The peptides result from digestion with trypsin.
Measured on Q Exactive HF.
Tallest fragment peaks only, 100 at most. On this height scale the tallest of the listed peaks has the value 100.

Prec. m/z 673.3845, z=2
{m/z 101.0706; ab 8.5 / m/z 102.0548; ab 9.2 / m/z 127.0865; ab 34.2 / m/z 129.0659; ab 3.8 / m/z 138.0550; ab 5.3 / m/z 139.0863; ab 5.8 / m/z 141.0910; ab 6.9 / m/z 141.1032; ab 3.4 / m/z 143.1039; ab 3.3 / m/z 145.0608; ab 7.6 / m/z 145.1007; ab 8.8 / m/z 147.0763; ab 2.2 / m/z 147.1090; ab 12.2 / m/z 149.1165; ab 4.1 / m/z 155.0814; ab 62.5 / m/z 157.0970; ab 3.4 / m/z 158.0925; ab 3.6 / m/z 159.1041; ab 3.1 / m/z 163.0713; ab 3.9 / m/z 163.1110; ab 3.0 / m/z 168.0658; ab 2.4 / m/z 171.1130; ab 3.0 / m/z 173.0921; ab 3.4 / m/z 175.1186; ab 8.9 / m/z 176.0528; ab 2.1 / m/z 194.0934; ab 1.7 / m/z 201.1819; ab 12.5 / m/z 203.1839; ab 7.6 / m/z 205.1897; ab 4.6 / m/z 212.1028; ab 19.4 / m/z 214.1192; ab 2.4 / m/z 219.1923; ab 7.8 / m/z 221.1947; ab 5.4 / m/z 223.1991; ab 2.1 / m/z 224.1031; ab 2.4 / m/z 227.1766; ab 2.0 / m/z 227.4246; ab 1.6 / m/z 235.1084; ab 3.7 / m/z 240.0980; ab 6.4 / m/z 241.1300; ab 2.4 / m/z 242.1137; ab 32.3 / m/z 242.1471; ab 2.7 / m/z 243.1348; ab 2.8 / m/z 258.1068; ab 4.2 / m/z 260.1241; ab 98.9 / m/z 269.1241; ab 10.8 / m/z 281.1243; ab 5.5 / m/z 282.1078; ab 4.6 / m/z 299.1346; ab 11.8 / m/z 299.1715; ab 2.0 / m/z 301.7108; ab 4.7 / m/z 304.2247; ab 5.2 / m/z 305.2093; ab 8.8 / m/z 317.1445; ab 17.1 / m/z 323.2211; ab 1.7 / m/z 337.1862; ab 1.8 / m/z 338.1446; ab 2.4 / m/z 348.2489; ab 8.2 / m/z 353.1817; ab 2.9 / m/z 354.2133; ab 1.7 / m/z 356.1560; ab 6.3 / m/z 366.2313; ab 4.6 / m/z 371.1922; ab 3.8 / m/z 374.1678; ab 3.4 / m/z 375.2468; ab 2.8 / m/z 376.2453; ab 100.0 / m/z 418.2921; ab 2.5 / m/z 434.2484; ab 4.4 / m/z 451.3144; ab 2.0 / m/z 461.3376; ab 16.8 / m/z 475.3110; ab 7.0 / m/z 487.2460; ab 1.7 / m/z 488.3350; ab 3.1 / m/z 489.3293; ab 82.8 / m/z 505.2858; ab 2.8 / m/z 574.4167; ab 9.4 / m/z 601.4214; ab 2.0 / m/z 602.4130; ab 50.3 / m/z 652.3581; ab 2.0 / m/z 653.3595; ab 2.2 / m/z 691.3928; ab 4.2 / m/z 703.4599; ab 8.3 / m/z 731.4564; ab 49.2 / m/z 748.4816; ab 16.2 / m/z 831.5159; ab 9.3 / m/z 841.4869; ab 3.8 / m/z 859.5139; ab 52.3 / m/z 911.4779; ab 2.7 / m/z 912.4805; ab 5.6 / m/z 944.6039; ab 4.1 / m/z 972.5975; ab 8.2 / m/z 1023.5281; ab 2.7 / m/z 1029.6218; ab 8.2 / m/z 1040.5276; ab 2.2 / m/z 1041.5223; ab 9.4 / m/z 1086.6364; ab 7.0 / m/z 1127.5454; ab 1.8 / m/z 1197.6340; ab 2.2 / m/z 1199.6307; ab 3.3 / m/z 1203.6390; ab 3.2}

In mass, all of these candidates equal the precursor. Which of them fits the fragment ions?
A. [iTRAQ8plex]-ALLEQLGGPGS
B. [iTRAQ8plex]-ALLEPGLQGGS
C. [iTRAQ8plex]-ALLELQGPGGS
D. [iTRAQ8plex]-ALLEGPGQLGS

A fits best. Ion types: b and y; matched: 13 for A, 5 for B, 9 for C and 5 for D.

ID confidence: almost certain
Identified fragments: 376.2453 -> b1 | 260.1241 -> y3 | 489.3293 -> b2 | 155.0814 -> internal GP | 859.5139 -> b5 | 602.4130 -> b3 | 731.4564 -> b4 | 127.0865 -> internal GP-CO | 242.1137 -> y3-H2O | 212.1028 -> internal GGP | 317.1445 -> y4 | 461.3376 -> a2 | 299.1346 -> y4-H2O | 269.1241 -> internal GGPG | 574.4167 -> a3 | 831.5159 -> a5 | 102.0548 -> Imm-E | 305.2093 -> intact tag | 101.0706 -> Imm-Q | 703.4599 -> a4 | 1029.6218 -> b7 | 348.2489 -> a1 | 972.5975 -> b6 | 145.0608 -> y2-H2O | 1086.6364 -> b8 | 240.0980 -> internal EQ-H2O | 356.1560 -> y5-H2O | 258.1068 -> internal EQ | 944.6039 -> a6 | 163.0713 -> y2 | 841.4869 -> b5-H2O | 371.1922 -> internal LEQ | 374.1678 -> y5 | 171.1130 -> internal LG | 353.1817 -> internal LEQ-H2O | 243.1348 -> internal LE | 242.1471 -> internal QL | 299.1715 -> internal QLG | 487.2460 -> y6